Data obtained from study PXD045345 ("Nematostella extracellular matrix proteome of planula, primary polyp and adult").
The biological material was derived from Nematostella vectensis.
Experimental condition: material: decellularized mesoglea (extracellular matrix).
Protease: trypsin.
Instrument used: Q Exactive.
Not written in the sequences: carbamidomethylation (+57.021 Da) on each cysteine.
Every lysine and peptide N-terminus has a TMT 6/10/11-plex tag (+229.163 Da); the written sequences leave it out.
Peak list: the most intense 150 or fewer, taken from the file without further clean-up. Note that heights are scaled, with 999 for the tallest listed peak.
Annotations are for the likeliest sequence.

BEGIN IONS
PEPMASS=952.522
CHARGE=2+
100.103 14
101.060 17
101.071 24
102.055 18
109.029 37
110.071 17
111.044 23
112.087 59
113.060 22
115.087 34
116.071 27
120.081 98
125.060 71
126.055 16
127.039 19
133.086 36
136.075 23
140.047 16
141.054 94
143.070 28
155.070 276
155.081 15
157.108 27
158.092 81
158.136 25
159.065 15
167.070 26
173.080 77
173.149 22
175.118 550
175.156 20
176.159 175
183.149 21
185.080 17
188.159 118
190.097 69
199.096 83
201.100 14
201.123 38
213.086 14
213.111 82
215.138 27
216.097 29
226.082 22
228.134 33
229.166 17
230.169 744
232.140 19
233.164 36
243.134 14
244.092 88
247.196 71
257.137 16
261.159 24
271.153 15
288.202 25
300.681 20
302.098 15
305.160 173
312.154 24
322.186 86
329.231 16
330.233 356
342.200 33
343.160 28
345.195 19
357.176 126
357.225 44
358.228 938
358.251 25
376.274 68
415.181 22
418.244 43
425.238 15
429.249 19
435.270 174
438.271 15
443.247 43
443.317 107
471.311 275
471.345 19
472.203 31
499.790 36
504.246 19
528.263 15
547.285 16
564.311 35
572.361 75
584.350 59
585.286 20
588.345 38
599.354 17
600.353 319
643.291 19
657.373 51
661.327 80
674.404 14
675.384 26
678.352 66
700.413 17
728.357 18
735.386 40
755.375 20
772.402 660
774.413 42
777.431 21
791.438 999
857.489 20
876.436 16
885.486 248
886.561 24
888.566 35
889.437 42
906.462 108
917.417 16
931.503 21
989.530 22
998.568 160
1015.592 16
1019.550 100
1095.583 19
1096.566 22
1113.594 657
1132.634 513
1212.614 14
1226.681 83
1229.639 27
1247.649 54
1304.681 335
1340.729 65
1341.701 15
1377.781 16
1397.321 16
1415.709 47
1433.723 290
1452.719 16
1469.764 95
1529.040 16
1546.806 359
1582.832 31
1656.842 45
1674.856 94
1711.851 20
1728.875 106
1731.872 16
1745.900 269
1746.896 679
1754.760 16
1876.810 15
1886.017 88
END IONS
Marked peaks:
y(1): 175.118
y(2): 322.186
y(3): 435.270
y(4): 564.311
y(5): 678.352
y(6): 791.438
y(7): 906.462
y(8): 1019.550
y(9): 1132.634
y(10): 1247.649
y(11): 1304.681
y(12): 1433.723
y(13): 1546.806
b(1): 358.228
b(2): 471.311
b(3): 600.353
b(4): 657.373
b(5): 772.402
b(6): 885.486
b(7): 998.568
b(8): 1113.594
b(9): 1226.681
b(10): 1340.729
b(11): 1469.764
y(1)-H2O: 157.108
y(1)-NH3: 158.092
y(2)-NH3: 305.160
y(3)-NH3: 418.244
y(4)-NH3: 547.285
y(5)-NH3: 661.327
y(6)-NH3: 774.413
y(7)-NH3: 889.437
y(10)-H2O: 1229.639
y(12)-H2O: 1415.709
b(5)-NH3: 755.375
b(8)-H2O: 1095.583
b(8)-NH3: 1096.566
a(1): 330.233
a(2): 443.317
a(3): 572.361
a(6): 857.489
internal IE-CO: 215.138
internal NE-CO: 216.097
internal NE-H2O: 226.082
internal IN: 228.134
internal IF-CO: 233.164
internal IE: 243.134
internal NE: 244.092
internal IF: 261.159
internal EGD: 302.098
internal DIL: 342.200
internal DIN: 343.160
internal INE: 357.176
internal IEGD: 415.181
internal DINE: 472.203
internal NEIF: 504.246
imm(Q): 101.071
imm(E): 102.055
imm(R-NH3): 112.087
imm(F): 120.081
tag ion: 230.169
Suggested sequence: QIEGDILDINEIFR
Posterior probability: 0.99
Chemical formula: C82[13C]4H139N20[15N]O27 | Calculated mass: 1903.0254 Da | Intensity explained: 71% | Bond coverage: 13 of 13 | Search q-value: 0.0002 | Organism: Nematostella vectensis | Residues the ladder does not order: none